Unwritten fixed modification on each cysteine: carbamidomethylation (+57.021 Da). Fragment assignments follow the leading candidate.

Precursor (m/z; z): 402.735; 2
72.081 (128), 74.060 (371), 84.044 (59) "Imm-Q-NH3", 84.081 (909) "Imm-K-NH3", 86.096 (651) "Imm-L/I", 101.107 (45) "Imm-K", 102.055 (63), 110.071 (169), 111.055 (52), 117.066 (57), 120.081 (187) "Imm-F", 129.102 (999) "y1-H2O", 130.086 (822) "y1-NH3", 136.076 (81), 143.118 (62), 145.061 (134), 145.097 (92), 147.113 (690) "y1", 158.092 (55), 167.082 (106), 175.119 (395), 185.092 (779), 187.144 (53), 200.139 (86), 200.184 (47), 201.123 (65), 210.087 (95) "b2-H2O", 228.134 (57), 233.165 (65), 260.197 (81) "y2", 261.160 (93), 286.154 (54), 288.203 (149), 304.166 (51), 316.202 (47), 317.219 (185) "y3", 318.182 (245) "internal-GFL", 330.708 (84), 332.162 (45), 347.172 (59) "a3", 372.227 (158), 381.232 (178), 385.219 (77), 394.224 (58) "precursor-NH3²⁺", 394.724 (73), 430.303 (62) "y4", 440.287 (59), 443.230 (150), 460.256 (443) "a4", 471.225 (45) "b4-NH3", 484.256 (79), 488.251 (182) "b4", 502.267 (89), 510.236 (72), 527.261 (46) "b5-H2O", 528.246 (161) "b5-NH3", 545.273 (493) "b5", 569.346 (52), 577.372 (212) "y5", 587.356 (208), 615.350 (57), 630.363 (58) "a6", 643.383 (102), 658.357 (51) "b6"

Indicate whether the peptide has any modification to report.
Reportable modification: yes; acetylation on the N-terminus.

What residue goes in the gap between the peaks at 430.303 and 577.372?
For a gap of 147.069, the match is phenylalanine (F), with residue mass 147.068.

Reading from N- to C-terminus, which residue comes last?
It is lysine (K).

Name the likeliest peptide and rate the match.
{"[Acetyl]-QGFLGIK": "almost certain, 99%"}

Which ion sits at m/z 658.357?
The m/z 658.357 peak is b6, meaning the first 6 residues (QGFLGI), charge 1+.

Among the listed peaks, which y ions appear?
y1, y2, y3, y4 and y5.

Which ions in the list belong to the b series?
b4, b5 and b6.